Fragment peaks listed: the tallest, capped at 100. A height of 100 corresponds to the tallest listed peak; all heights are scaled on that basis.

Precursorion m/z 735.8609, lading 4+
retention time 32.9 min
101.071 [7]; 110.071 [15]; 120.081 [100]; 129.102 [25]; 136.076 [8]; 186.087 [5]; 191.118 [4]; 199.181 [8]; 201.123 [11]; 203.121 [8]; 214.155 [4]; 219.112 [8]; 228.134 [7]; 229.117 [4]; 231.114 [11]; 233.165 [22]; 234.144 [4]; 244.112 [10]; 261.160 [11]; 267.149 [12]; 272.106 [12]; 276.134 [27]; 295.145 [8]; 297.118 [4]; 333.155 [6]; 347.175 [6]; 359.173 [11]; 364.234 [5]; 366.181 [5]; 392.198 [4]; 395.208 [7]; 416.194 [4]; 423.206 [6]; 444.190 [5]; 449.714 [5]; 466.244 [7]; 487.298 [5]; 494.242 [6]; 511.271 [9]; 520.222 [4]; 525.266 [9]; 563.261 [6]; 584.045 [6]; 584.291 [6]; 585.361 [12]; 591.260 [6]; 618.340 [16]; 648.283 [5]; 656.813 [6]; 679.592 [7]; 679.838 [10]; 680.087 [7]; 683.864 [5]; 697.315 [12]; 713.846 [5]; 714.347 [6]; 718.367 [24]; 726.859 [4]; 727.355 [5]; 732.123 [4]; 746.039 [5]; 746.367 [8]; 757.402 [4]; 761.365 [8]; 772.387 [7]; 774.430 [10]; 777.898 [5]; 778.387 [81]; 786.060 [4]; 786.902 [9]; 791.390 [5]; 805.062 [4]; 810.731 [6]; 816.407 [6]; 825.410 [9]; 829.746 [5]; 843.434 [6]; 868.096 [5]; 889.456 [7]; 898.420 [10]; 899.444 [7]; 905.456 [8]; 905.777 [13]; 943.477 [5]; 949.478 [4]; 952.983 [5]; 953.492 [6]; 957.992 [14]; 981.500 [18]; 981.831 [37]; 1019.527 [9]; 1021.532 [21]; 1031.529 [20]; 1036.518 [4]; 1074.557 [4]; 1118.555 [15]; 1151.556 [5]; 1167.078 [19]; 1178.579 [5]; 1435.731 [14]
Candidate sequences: {"GAFFANPC(pam)FTQIHPTCIPVKGDYQSK": "90%"}
PTMs: propionamide on C8
Precursor mass error: +1.6 ppm
Share of listed intensity explained: 58%
Backbone bonds with an ion: 15 of 25
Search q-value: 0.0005
Observed mass: 2939.414 Da
Order taken from the database: G1-F3, T10-Q11, P14-I17, P18-V19, G21-D22, Y23-Q24, S25-K26
Fragment ions: 120.08 is imm. F | 778.39 is y20+++ | 276.13 is b3+ | 129.10 is y1-H2O+ | 718.37 is y13++ | 1021.53 is y9+ | 1031.53 is y18++ | 1167.08 is y20++ | 1118.56 is y19++ | 110.07 is imm. H | 957.99 is y17++ | 1435.73 is y13+ | 697.32 is y6+ | 272.11 is int(PC(pam)) | 267.15 is int(FF-CO) | 244.11 is int(PC(pam)-CO) | 825.41 is y7+ | 786.90 is y14++ | 525.27 is y4+ | 511.27 is y9++ | 136.08 is imm. Y | 761.37 is int(PC(pam)FTQI) | 219.11 is int(AF) | 746.37 is y19+++ M+1 | 295.15 is int(FF) | 101.07 is a2+ | 466.24 is a5+ | 395.21 is a4+ | 816.41 is y21+++ | 423.21 is b4+ | 591.26 is b6-NH3+ | 333.16 is int(FAN) | 843.43 is y15++ | 494.24 is b5+ | 366.18 is int(AFF) | 746.04 is y19+++ | 648.28 is int(PC(pam)FTQ) | 777.90 is y14-H2O++ | 186.09 is int(AN) | 191.12 is int(AF-CO) | 949.48 is y17-NH3++ | 234.14 is y2+ | 520.22 is int(PC(pam)FT)

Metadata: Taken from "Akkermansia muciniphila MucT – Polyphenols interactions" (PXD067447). The sample was prepared from Akkermansia muciniphila ATCC BAA-835. The sample: strain: MucT (ATCC BAA-835); material: cells; medium: basal medium; treatment: vehicle control; time: 12 h. Proteolysis: trypsin. Acquisition details: instrument Orbitrap Exploris 480, fragmentation HCD.